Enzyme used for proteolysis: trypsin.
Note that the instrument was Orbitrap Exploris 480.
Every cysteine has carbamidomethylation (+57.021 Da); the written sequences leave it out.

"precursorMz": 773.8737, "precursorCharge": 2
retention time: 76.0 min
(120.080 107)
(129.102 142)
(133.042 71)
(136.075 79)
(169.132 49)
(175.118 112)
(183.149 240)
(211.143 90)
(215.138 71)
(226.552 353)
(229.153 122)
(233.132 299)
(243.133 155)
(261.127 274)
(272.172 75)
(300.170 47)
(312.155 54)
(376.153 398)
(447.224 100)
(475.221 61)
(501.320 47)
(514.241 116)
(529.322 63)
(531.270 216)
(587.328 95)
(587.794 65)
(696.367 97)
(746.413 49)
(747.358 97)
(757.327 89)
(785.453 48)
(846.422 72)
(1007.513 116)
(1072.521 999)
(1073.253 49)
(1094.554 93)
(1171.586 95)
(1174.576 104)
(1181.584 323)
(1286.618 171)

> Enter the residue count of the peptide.
Its length is 13 residues.

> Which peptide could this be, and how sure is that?
M(+15.99)IDVPEVCPFAPR 0.99

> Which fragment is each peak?
175.118 y1 | 272.172 y2 | 587.328 y5 | 747.358 y6 | 846.422 y7 | 1072.521 y9 | 1171.586 y10 | 1286.618 y11 | 261.127 b2 | 376.153 b3 | 475.221 b4 | 312.155 b3-64 | 233.132 a2 | 447.224 a4 | 120.080 Imm-F | 133.042 Imm-C(cam)

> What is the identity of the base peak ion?
That peak, m/z 1072.521, is y9: the last 9 residues (PEVCPFAPR), charge 1+.

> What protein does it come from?
ABC transporter ATP-binding protein (CBS1_06665, A0ABX5QSK8), residues 282 to 294.